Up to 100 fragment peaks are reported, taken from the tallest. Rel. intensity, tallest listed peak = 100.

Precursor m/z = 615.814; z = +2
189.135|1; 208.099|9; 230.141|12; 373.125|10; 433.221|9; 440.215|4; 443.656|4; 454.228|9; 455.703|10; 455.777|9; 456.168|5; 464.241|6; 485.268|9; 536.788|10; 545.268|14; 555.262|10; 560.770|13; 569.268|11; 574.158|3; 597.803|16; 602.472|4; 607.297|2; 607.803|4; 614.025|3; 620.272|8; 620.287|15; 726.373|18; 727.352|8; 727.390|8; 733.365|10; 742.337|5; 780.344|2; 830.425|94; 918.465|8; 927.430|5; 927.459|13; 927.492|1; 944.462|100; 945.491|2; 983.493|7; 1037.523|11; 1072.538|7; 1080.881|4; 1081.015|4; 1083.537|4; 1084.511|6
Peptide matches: {"[+57.0215]-TKNPLDQETK": "80%"}
Measured neutral mass: 1229.613 Da
Fragment annotation: y8 at 944.462 | y7 at 830.425 | b6 at 726.373 | y5 at 620.287 | y9++ at 536.788 | y6 at 733.365 | int. PLDQ at 454.228 | b8 at 983.493 | b9 at 1084.511 | y8-NH3 at 927.430 | int. NPLD at 440.215 | precursor-NH3++ at 607.297

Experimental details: Origin (species): Mus musculus. Sample conditions: method: nanoLC-MS/MS, timsTOF Pro. The digestion used trypsin.